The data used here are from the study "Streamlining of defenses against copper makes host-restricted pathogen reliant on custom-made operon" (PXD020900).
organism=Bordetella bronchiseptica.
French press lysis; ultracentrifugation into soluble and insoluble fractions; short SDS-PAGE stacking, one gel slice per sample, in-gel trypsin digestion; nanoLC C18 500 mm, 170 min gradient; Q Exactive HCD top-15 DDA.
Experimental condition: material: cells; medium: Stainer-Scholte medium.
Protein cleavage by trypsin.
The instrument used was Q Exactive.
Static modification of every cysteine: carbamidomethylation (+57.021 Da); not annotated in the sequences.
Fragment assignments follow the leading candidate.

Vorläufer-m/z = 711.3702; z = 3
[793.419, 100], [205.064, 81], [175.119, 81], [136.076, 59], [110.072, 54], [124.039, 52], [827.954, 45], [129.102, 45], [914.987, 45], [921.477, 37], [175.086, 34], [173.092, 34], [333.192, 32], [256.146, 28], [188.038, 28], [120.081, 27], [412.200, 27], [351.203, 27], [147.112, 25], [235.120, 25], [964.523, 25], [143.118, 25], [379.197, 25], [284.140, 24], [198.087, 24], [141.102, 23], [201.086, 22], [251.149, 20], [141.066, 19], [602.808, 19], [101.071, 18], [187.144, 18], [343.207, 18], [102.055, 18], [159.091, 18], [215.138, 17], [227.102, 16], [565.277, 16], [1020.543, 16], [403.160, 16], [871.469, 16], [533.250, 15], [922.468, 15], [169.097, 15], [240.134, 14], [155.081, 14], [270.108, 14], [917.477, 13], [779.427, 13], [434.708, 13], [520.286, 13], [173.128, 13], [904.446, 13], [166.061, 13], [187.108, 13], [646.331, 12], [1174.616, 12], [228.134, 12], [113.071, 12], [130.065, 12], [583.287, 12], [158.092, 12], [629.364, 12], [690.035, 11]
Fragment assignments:
175.119 → y1 +R
629.364 → y12++
779.427 → y14++ +HY
827.954 → y15++ +P
871.469 → y16++ +S
914.987 → y17++ +S
964.523 → y18++ +V
205.064 → b2 +GM(+15.99)
158.092 → y1-NH3
141.066 → b2-CH4SO
240.134 → b3-CH4SO
690.035 → precursor-CH4SO+++
102.055 → imm E
110.072 → imm H
136.076 → imm Y
Best match: GM(+15.99)VSSPHYLASGSGLEVLRR
Match probability: 0.90
Modifications: oxidation on M2
Formula: C91H150N28O29S
Precursor mass error: +2.0 ppm
Explained intensity: 32%
From protein: Glutathione hydrolase proenzyme (ggt_1, A0ABR4RG73)
Position in protein: 19-38
Species: Bordetella bronchiseptica
Order not fixed by the main ion series: G1-M2, H7-Y8, L9-R19